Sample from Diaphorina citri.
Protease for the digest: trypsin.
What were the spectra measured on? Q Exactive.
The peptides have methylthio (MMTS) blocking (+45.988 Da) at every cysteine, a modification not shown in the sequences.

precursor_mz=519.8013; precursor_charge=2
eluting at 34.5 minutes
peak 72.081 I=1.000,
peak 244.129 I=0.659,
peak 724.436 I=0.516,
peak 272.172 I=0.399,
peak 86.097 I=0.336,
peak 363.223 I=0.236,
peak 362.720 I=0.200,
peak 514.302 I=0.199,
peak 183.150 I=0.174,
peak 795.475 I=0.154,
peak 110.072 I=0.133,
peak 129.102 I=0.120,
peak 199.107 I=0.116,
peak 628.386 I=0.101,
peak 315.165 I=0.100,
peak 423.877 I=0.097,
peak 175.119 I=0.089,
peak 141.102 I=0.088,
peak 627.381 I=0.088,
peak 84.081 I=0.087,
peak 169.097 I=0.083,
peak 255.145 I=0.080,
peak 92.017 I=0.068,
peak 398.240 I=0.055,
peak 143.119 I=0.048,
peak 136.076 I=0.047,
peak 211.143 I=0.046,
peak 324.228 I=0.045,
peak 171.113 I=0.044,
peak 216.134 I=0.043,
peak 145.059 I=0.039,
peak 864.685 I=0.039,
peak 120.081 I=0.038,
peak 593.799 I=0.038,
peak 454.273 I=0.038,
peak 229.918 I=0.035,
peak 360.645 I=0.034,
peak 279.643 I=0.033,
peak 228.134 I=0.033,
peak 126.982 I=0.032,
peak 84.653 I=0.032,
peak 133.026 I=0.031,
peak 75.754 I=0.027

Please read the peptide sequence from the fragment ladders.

A neutral mass of 1037.588 Da follows from the precursor at m/z 519.8013 with charge 2+.

y ladder (C-terminus first), start = water + proton (19.018):
y1 175.119: +156.101 = R
y2 272.172: +97.053 = P
y4 514.302: +242.130 = a gap, perhaps E + L/I, or K + N
y5 627.381: +113.079 = L/I
y6 724.436: +97.055 = P
y7 795.475: +71.039 = A
MH+ exceeds the last y ion by 243.12, corresponding to a gap, perhaps D + K, or G + W, or R + S

With a proton (1.007) as the starting point, the b ladder from the N-terminus reads:
b2 145.059: +144.052 = a gap, perhaps G + S
b3 244.129: +99.070 = V
b4 315.165: +71.036 = A

What the steps support is <144.052>VAPL<242.130>PR; they leave the rest open. Mass does not tell L from I, so L stands for either.

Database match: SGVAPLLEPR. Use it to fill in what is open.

- SG: calculated 144.053, observed 144.052
- LE: calculated 242.127, observed 242.130
Total: 1037.587 Da calculated, 1037.588 Da from the precursor.

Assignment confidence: very high, 99%
What each peak is: 72.081 V immonium | 244.129 b3 | 724.436 y6 | 272.172 y2 | 86.097 L/I immonium | 362.720 y6++ | 514.302 y4 | 183.150 int PL-CO | 795.475 y7 | 315.165 b4 | 175.119 y1 | 141.102 int AP-CO | 627.381 y5 | 169.097 int AP | 255.145 y2-NH3 | 398.240 y7++ | 143.119 int VA-CO | 211.143 int PL | 324.228 int PLL | 171.113 int VA | 216.134 a3 | 145.059 b2 | 228.134 int GVA